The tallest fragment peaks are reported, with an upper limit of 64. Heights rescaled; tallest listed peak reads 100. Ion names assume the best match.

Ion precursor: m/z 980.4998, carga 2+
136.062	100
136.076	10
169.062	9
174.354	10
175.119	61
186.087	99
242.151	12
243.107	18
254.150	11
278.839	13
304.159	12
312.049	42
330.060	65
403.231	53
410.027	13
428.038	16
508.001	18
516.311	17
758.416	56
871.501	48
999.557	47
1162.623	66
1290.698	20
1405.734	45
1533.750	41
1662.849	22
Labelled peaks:
ion	m/z
imm Y	136.076
b2-NH3	169.062
y1	175.119
b2	186.087
int(QI)	242.151
int(NQ)	243.107
y2	304.159
y3	403.231
y4	516.311
y6	758.416
y7	871.501
y8	999.557
y9	1162.623
Best match: GQIQENQYQLNQIVER
Conf.: confident
Modifications: none
Chemical formula: C83H134N26O29
Error: +2.1 ppm
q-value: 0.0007
Precursor neutral mass: 1958.985 Da
Order not shown by the fragments: G1-Q2, I3-Q7, N11-Q12

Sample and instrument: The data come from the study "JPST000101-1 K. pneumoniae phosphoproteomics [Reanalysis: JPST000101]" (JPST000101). The sample was taken from Klebsiella pneumoniae. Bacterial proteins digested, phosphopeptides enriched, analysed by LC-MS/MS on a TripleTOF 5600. Conditions of this sample: extract: phosphopeptide enrichment. Digestion protease: trypsin. Data acquired on TripleTOF 5600.